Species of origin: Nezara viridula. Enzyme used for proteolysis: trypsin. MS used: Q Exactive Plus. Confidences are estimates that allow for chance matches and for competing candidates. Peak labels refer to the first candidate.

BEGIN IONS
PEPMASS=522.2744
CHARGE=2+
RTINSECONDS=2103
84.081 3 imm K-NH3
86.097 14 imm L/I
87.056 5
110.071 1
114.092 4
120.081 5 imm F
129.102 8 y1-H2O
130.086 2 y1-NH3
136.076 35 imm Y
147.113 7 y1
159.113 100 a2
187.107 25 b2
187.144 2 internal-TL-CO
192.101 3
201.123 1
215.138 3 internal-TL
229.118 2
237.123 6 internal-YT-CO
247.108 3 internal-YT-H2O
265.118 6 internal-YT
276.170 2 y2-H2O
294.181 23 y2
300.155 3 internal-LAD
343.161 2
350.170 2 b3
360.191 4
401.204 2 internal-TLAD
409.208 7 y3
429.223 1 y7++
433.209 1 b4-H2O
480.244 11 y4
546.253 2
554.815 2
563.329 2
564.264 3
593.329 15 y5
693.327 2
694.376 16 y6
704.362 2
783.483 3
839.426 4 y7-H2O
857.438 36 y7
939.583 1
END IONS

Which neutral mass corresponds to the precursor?
It is 1042.534 Da, since (m/z − 1.00728) × 2 gives that value.

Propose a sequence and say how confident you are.
SVYTLADFK
Confidence: secure
Runners-up: none

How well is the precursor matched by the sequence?
Since the calculated m/z is 522.2740, the error works out to +0.7 ppm.

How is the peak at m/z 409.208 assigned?
m/z 409.208 = y3; the last 3 residues (DFK), charge 1+.